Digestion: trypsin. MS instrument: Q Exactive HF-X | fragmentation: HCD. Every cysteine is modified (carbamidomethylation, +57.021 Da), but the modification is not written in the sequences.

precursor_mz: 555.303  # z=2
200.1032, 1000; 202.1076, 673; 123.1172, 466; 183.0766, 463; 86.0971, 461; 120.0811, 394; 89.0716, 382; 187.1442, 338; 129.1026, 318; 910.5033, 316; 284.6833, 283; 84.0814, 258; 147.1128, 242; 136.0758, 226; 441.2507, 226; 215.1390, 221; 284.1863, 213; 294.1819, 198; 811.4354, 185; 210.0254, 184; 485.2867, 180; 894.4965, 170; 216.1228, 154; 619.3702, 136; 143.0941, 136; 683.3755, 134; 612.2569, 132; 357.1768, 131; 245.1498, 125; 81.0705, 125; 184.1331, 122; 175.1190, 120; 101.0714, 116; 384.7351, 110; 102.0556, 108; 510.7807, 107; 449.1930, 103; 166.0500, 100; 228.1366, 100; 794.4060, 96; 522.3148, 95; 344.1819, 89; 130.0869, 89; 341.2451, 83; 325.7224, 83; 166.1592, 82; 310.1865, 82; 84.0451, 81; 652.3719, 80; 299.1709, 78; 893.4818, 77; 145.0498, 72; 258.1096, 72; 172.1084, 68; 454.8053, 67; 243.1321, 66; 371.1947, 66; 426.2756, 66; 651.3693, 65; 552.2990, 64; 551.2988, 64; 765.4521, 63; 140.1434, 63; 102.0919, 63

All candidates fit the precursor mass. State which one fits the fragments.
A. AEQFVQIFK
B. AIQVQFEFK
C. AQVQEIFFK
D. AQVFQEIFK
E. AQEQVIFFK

AQVQEIFFK, candidate C.

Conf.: 99%
Assignments:
147.1128: y1
294.1819: y2
441.2507: y3
683.3755: y5
811.4354: y6
910.5033: y7
200.1032: b2
299.1709: b3
129.1026: y1-H2O
130.0869: y1-NH3
794.4060: y6-NH3
893.4818: y7-NH3
510.7807: y8-H2O^2
183.0766: b2-NH3
172.1084: a2
357.1768: int(VQE)
371.1947: int(QEI)
84.0451: imm(E-H2O)
84.0814: imm(K-NH3)
86.0971: imm(L/I)
101.0714: imm(Q)
102.0556: imm(E)
120.0811: imm(F)